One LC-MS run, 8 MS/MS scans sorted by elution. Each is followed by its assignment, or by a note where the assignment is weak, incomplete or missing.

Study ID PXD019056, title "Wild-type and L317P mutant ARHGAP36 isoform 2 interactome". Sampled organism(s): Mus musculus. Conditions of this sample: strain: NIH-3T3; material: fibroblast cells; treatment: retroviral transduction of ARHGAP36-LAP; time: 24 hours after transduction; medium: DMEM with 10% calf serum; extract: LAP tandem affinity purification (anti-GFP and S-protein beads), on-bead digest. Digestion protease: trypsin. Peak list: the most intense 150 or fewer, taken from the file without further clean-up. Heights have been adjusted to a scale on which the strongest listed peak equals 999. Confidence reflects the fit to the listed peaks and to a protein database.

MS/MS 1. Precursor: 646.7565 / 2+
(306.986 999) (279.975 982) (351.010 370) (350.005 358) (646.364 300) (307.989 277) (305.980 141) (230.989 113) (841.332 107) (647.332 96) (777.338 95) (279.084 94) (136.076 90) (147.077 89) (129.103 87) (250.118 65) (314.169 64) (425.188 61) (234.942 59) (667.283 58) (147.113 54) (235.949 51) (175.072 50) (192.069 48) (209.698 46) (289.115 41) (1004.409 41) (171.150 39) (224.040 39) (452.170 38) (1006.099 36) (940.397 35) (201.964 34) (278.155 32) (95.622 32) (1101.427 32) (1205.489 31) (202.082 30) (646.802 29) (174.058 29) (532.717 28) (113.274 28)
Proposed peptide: SSNYC[+71.0371]NQM[+15.9949]MK - highly likely / SSNYC[+71.0371]NQMM[+15.9949]K - less likely
Positional isomers that this scan does not fully resolve.
Calculated monoisotopic mass: 1291.4995 Da; Cleavage: one end was not made by the enzyme
What each peak is for the leading candidate: 129.103 = y1-H2O, 136.076 = immonium Y, 147.077 = a2, 147.113 = y1, 175.072 = b2, 278.155 = y2, 289.115 = b3, 425.188 = y3, 452.170 = b4, 667.283 = y5, 777.338 = y6-CH4SO, 841.332 = y6, 940.397 = y7-CH4SO, 1004.409 = y7, 1101.427 = y8-NH3, 1205.489 = y9

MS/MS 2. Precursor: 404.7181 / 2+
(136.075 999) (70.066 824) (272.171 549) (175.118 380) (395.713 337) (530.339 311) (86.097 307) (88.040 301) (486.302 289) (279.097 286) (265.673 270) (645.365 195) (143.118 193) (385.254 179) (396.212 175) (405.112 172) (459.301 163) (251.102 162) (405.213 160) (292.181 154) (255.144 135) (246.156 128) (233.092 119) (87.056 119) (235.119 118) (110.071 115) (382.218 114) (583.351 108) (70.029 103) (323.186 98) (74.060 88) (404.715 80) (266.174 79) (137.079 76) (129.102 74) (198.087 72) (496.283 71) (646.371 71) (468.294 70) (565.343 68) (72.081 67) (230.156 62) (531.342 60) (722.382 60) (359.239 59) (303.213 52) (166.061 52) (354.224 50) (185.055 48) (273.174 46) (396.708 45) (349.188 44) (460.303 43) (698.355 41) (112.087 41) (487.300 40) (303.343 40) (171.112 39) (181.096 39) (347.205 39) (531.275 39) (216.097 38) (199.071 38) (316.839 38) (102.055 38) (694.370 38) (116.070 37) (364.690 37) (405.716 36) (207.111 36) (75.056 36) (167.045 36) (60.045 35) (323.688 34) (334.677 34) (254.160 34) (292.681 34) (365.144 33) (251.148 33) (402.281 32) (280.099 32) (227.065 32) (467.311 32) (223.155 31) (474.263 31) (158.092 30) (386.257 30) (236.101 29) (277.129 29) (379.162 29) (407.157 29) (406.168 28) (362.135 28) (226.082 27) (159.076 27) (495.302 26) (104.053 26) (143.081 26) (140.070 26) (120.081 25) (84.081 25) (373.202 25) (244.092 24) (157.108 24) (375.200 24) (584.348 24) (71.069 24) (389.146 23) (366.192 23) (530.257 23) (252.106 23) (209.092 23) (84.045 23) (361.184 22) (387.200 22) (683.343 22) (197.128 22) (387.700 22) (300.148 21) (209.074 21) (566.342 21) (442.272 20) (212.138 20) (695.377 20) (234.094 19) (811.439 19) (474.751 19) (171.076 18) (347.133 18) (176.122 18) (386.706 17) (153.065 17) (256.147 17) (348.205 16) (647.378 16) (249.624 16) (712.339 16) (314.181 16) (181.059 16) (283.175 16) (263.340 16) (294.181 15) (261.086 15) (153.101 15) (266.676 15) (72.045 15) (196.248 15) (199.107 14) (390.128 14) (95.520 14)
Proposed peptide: YDAGVKR - almost certain
Calculated monoisotopic mass: 807.4239 Da; Cleavage: one end was not made by the enzyme
What each peak is: 72.081 = immonium V, 84.081 = immonium K-NH3, 88.040 = immonium D, 112.087 = immonium R-NH3, 136.075 = immonium Y, 137.079 = immonium Y isotope, 157.108 = y1-H2O, 158.092 = y1-NH3, 175.118 = y1, 176.122 = y1 isotope, 230.156 = y4^2, 244.092 = int DAG, 251.102 = a2, 252.106 = a2 isotope, 261.086 = b2-H2O, 265.673 = y5^2, 266.174 = y5^2 isotope, 266.676 = y5^2 2nd isotope, 279.097 = b2, 280.099 = b2 isotope, 303.213 = y2, 314.181 = y6-H2O^2, 323.186 = y6^2, 323.688 = y6^2 isotope, 379.162 = a4, 385.254 = y3-NH3, 386.257 = y3-NH3 isotope, 389.146 = b4-H2O, 395.713 = precursor-H2O^2, 396.212 = precursor-H2O^2 isotope, 402.281 = y3, 404.715 = precursor^2, 407.157 = b4, 442.272 = y4-NH3, 459.301 = y4, 460.303 = y4 isotope, 530.339 = y5, 531.342 = y5 isotope, 645.365 = y6, 646.371 = y6 isotope, 647.378 = y6 2nd isotope

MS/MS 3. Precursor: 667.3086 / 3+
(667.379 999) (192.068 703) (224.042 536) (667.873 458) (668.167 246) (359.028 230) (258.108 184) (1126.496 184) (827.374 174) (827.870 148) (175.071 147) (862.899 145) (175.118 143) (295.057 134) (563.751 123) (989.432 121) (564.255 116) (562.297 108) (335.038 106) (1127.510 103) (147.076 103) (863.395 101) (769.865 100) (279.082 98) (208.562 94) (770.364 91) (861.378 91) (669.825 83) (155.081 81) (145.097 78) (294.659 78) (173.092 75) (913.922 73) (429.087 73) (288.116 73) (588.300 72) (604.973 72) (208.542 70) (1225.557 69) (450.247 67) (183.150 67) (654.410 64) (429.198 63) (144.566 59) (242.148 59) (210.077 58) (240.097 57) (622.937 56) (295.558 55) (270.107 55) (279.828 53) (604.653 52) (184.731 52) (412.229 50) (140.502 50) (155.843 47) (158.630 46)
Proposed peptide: SSTADAELVHQN[-17.0265]GQEFQR - about even / SSTADAELVHQNGQ[-17.0265]EFQR - less likely
Positional isomers that this scan does not fully resolve.
What each peak is for the leading candidate: 147.076 = a2, 175.071 = b2, 175.118 = y1, 258.108 = b3-H2O, 270.107 = int TAD-H2O, 288.116 = int TAD, 429.198 = int DAEL, 450.247 = y3, 563.751 = y9^2, 564.255 = y9^2 isotope, 669.825 = y11^2, 769.865 = y13^2, 770.364 = y13^2 isotope, 827.374 = y14^2, 827.870 = y14^2 isotope, 861.378 = y7, 862.899 = y15^2, 863.395 = y15^2 isotope, 989.432 = y8, 1126.496 = y9, 1225.557 = y10

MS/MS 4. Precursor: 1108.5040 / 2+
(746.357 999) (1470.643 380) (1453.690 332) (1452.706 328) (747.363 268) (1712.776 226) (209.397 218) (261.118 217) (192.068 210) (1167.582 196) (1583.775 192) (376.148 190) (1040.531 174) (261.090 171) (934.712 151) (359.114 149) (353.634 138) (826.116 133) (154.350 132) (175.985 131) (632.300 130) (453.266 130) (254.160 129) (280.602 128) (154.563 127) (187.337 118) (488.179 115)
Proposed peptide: RPQYSNPPVQGEVMEGADNQ - highly likely
Calculated monoisotopic mass: 2214.9964 Da; Cleavage: one end was not made by the enzyme
What each peak is: 254.160 = b2, 261.090 = int ME, 261.118 = y2, 359.114 = y3-NH3, 376.148 = y3, 632.300 = b5, 746.357 = b6, 747.363 = b6 isotope, 1167.582 = b10, 1452.706 = b13, 1470.643 = y14, 1583.775 = b14, 1712.776 = b15

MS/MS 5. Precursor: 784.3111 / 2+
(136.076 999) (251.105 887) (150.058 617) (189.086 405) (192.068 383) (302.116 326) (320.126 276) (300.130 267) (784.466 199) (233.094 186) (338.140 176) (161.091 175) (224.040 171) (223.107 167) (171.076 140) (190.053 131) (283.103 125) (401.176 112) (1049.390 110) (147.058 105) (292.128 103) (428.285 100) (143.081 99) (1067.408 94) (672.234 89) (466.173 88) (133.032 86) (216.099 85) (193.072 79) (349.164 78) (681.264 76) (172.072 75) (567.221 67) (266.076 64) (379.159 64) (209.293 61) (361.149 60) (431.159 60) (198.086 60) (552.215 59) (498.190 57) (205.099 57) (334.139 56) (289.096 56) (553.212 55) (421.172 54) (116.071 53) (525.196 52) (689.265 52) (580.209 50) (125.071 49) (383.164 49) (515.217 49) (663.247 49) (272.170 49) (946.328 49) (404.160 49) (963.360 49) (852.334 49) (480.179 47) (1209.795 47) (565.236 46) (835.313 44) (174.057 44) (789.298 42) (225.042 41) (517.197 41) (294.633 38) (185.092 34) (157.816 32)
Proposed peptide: NGQTNC[+71.0371]YQSYSTM - almost certain
Calculated monoisotopic mass: 1566.6079 Da; Cleavage: one end was not made by the enzyme
What each peak is: 136.076 = immonium Y, 150.058 = y1, 161.091 = int ST-CO, 171.076 = int ST-H2O, 172.072 = b2, 189.086 = int ST, 198.086 = int TN-H2O, 216.099 = int TN, 233.094 = y2-H2O, 251.105 = y2, 283.103 = b3-NH3, 289.096 = int NC[+71.0371], 292.128 = int YQ, 300.130 = b3, 320.126 = y3-H2O, 338.140 = y3, 361.149 = int YQS-H2O, 379.159 = int YQS, 383.164 = b4-H2O, 401.176 = b4, 466.173 = int C[+71.0371]YQ, 498.190 = b5-NH3, 515.217 = b5, 672.234 = b6-NH3, 689.265 = b6, 835.313 = b7-NH3, 852.334 = b7, 963.360 = b8-NH3, 1049.390 = b9-H2O, 1067.408 = b9

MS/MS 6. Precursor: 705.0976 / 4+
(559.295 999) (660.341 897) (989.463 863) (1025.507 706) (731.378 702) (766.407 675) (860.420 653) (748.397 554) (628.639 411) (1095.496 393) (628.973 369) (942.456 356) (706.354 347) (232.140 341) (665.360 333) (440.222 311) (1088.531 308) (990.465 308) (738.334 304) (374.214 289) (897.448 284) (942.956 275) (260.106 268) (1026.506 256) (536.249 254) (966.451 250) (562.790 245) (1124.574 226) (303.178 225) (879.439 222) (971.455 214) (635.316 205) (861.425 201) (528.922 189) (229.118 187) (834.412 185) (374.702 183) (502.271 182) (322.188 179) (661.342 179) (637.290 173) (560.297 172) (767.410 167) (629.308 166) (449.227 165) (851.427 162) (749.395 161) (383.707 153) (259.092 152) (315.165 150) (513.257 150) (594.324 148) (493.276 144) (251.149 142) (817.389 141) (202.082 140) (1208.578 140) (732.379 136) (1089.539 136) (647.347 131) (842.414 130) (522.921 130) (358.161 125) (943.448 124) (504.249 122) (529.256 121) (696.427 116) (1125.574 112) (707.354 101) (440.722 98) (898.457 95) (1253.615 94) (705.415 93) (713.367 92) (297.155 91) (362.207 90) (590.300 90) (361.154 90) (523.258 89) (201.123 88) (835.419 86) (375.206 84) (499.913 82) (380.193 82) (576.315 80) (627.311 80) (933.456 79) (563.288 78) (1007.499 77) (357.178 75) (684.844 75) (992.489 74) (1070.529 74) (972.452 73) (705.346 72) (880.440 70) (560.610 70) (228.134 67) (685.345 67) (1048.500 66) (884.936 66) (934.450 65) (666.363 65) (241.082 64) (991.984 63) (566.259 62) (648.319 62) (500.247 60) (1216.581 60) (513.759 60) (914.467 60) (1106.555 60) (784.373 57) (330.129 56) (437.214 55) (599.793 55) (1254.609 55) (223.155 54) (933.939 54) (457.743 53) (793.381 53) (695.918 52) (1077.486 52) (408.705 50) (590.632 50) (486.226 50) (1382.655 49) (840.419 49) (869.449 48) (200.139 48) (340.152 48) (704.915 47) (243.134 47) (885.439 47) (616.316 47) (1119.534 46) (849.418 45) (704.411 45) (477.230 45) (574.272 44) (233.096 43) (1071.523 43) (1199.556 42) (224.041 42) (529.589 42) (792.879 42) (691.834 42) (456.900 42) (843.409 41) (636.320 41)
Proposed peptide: DRC[+71.0371]KPVNTFVHESLADVQAVC[+71.0371]SQK isolated at M+1 - highly likely
Calculated monoisotopic mass: 2815.3745 Da
What each peak is: 362.207 = y3, 408.705 = y7-H2O^2, 456.900 = b11^3, 499.913 = b12^3, 500.247 = b12^3 isotope, 528.922 = b13^3, 529.256 = b13^3 isotope, 529.589 = b13^3 2nd isotope, 536.249 = y4, 574.272 = b4, 590.300 = b15^3, 590.632 = b15^3 isotope, 616.316 = b10^2, 628.639 = b16^3, 628.973 = b16^3 isotope, 629.308 = b16^3 2nd isotope, 635.316 = y5, 636.320 = y5 isotope, 660.341 = y12^2, 684.844 = b11^2, 685.345 = b11^2 isotope, 784.373 = b13-NH3^2, 792.879 = b13^2, 793.381 = y14^2, 817.389 = y7-NH3, 834.412 = y7, 835.419 = y7 isotope, 840.419 = b14-H2O^2, 849.418 = b14^2, 884.936 = b15^2, 885.439 = b15^2 isotope, 933.456 = b16-H2O^2, 933.939 = b16-NH3^2, 942.456 = b16^2, 942.956 = b16^2 isotope, 991.984 = b17^2, 992.489 = b17^2 isotope, 1048.500 = y9, 1119.534 = y10

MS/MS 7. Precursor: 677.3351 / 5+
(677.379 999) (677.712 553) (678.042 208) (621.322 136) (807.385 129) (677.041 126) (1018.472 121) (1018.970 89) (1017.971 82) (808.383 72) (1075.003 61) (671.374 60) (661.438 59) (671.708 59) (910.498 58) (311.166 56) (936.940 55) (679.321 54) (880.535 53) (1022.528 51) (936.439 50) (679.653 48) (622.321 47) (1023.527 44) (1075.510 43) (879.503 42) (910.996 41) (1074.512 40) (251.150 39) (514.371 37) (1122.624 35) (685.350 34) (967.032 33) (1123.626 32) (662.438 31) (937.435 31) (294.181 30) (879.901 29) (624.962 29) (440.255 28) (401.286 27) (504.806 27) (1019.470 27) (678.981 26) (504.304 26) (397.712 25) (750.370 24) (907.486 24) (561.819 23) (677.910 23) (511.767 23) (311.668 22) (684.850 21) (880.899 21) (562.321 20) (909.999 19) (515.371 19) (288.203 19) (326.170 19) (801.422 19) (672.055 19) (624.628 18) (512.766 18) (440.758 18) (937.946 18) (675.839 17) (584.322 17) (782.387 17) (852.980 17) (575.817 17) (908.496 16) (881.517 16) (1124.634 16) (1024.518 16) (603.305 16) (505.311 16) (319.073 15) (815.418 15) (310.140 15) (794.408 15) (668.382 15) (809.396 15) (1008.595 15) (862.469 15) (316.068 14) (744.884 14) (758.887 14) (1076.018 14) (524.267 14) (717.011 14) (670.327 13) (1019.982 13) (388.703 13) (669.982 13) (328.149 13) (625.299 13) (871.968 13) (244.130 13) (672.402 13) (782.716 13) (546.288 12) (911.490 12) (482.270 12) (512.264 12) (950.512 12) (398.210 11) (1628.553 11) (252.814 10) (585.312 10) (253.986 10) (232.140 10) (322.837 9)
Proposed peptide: IHGMLYYVEHRDDELYILTNVGEPTEFK isolated at M+1 - highly likely
Calculated monoisotopic mass: 3380.6387 Da
What each peak is: 251.150 = b2, 294.181 = y2, 310.140 = int EPT-H2O, 311.166 = y5^2, 311.668 = y5^2 isotope, 328.149 = int EPT, 524.267 = y4, 603.305 = y5-H2O, 621.322 = y5, 622.321 = y5 isotope, 624.628 = b15^3, 624.962 = b15^3 isotope, 625.299 = b15^3 2nd isotope, 678.981 = b16^3, 679.321 = b16^3 isotope, 679.653 = b16^3 2nd isotope, 750.370 = y6, 807.385 = y7, 808.383 = y7 isotope, 879.901 = b14^2, 936.439 = b15^2, 936.940 = b15^2 isotope, 937.435 = b15^2 2nd isotope, 1017.971 = b16^2, 1018.472 = b16^2 isotope, 1018.970 = b16^2 2nd isotope, 1019.470 = b16^2 3rd isotope, 1074.512 = b17^2

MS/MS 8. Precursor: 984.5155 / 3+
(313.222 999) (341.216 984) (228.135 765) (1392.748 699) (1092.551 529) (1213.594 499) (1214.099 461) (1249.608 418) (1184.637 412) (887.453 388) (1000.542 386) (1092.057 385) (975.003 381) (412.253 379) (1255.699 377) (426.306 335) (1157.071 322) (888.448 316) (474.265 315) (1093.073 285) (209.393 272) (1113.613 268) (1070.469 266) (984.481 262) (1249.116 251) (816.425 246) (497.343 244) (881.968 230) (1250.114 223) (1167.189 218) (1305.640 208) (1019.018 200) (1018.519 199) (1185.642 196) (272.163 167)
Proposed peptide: IGGILANEFSADEAAVHAAILAINDAVER isolated at M+1 - almost certain
Calculated monoisotopic mass: 2949.5196 Da
What each peak is: 228.135 = b3, 313.222 = a4, 341.216 = b4, 412.253 = int ILAN, 474.265 = y4, 816.425 = y7, 881.968 = y17^2, 887.453 = y8, 975.003 = y19^2, 1000.542 = y9, 1018.519 = y20^2, 1019.018 = y20^2 isotope, 1092.057 = y21^2, 1092.551 = y21^2 isotope, 1113.613 = y10, 1184.637 = y11, 1185.642 = y11 isotope, 1213.594 = y23^2, 1214.099 = y23^2 isotope, 1249.116 = y24^2, 1249.608 = y24^2 isotope, 1250.114 = y24^2 2nd isotope, 1255.699 = y12, 1305.640 = y25^2, 1392.748 = y13